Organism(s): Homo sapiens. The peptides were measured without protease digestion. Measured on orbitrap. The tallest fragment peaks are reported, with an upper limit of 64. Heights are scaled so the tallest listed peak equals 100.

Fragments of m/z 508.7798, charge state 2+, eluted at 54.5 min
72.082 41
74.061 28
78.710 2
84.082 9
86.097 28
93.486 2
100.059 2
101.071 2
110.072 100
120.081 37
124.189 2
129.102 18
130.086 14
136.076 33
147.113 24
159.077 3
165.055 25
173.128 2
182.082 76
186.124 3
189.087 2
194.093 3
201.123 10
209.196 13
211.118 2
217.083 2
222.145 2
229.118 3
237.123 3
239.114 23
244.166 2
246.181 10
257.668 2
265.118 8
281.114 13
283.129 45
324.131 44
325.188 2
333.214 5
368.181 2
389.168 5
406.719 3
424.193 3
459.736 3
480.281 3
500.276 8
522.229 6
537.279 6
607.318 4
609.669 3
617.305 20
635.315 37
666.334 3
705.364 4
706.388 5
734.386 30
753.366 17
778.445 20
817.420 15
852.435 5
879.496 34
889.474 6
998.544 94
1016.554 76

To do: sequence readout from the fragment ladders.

With m/z 508.7798 and charge 2+, the precursor has a neutral mass of 1015.545 Da.

y ladder (C-terminus first), start = water + proton (19.018):
y1 147.113: +128.095 = K
y2 246.181: +99.068 = V
y3 333.214: +87.033 = S
y4 480.281: +147.067 = F
y ion 778.445: +298.164 = an open gap
y ion 879.496: +101.051 = T
Remainder from the last y ion to MH+: 137.06 = H

b series, read from the N-terminus, beginning at a proton (1.007):
b2 239.114: +238.107 = perhaps H + T (order unknown)
b4 424.193: +185.079 = perhaps A + N, or G + Q (order unknown)
b5 537.279: +113.086 = L/I

From these steps alone: HT(185.079 Da)LFSVK. L is written for L/I.

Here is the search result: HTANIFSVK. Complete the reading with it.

The gap of 185.079 is AN, calculated 185.080.
Calculated mass 1015.545 Da; observed 1015.545 Da.

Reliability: high
Peak identities: 72.082 (imm. V), 74.061 (imm. T), 84.082 (imm. K-NH3), 86.097 (imm. L/I), 110.072 (imm. H), 120.081 (imm. F), 129.102 (y1-H2O), 130.086 (y1-NH3), 147.113 (y1), 211.118 (a2), 239.114 (b2), 246.181 (y2), 333.214 (y3), 424.193 (b4), 480.281 (y4), 537.279 (b5), 666.334 (b6-H2O), 753.366 (b7-H2O), 778.445 (y7), 852.435 (b8-H2O), 879.496 (y8), 1016.554 (prec)
Likely co-fragmented peptide: DAHPTLVTY/2 at m/z 508.76, with 182.082 (y1), 283.129 (y2), 324.131 (b3), 522.229 (b5), 635.315 (b6), 734.386 (b7)